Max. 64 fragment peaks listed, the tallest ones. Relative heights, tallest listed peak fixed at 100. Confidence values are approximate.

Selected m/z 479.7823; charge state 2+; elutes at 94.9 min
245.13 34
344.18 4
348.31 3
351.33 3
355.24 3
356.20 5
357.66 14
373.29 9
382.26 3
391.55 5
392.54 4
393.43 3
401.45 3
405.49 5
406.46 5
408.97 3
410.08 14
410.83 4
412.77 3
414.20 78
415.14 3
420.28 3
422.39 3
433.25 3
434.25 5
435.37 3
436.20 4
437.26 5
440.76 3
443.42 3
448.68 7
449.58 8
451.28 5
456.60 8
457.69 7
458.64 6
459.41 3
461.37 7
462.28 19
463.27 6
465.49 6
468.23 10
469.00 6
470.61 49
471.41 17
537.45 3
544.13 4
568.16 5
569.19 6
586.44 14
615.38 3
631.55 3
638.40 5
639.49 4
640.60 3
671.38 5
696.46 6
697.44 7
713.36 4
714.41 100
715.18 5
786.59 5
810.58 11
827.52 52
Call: (carb)-TAKELQLL
Confidence: 45%
Lower-ranked matches: TAK(carb)ELQLL - 45%
The doubt is over which residue is modified.
Measured neutral mass: 957.550 Da
Peak labels (top candidate): 714.41 = b6+, 414.20 = b7++, 827.52 = b7+, 470.61 = prec-H2O++, 245.13 = y2+, 357.66 = b6++, 586.44 = b5+, 810.58 = b7-NH3+, 373.29 = y3+, 697.44 = b6-NH3+, 696.46 = b6-H2O+, 344.18 = b3+, 355.24 = y3-H2O+, 615.38 = y5+

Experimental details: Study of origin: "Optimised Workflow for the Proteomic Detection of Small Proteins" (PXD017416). Organism of origin: Bacillus subtilis subsp. subtilis str. 168. Sample conditions: strain: 168 trp+; material: cells; extract: Lys-C digest; method: LTQ Orbitrap Elite, CID. The peptide ions were fragmented by CID. Fragment tolerance: 0.5 m/z.